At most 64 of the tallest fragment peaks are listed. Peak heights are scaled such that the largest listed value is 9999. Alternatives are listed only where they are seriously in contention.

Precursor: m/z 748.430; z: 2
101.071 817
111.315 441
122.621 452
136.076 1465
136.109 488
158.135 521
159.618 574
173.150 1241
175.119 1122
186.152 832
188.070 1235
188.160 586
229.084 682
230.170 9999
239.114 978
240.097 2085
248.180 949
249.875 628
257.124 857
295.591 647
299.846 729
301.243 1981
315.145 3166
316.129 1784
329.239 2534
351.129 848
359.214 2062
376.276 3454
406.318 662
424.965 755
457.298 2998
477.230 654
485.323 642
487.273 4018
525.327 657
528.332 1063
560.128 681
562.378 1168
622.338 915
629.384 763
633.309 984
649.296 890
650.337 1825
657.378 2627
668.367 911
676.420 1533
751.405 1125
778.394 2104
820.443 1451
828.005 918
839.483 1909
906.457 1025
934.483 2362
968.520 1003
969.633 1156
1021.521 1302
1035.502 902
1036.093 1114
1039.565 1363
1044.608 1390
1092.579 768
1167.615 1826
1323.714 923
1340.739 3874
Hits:
1. [+229.1629]-VQAEYNSVK[+229.1629], probability 0.99
Mods: a TMT 6/10/11-plex tag on the N-terminus and a TMT 6/10/11-plex tag on K9; Molecular formula: C61[13C]8H112N14[15N]2O20; Monoisotopic mass: 1494.8448 Da; Cleavages seen: 8 of 8; Protein match: Fibronectin type-III domain-containing protein 3A (FNDC3A, A0A8C0S830); Neutral mass: 1494.845 Da; Residues the ladder does not order: none
Peak assignments:
ion	m/z
y1	376.276
y3	562.378
y4	676.420
y5	839.483
y6	968.520
y7	1039.565
y8	1167.615
b1	329.239
b2	457.298
b3	528.332
b4	657.378
b5	820.443
b6	934.483
b7	1021.521
a1	301.243
a4	629.384
immonium Q	101.071
immonium Y	136.076
intact tag	230.170

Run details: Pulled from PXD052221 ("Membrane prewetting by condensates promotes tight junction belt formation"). The sample originates from Canis lupus familiaris. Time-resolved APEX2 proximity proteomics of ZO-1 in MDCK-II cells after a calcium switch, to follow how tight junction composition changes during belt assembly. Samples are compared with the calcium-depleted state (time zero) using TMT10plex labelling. APEX2 biotin-phenol labelling, SP3 digestion with trypsin, TMT10plex labelling, high-pH fractionation into 6 fractions, nanoLC on Orbitrap Fusion Lumos, data-dependent acquisition. Recorded for this sample: strain: MDCK-II. The enzyme used for digestion was trypsin. Acquired on Orbitrap Fusion Lumos.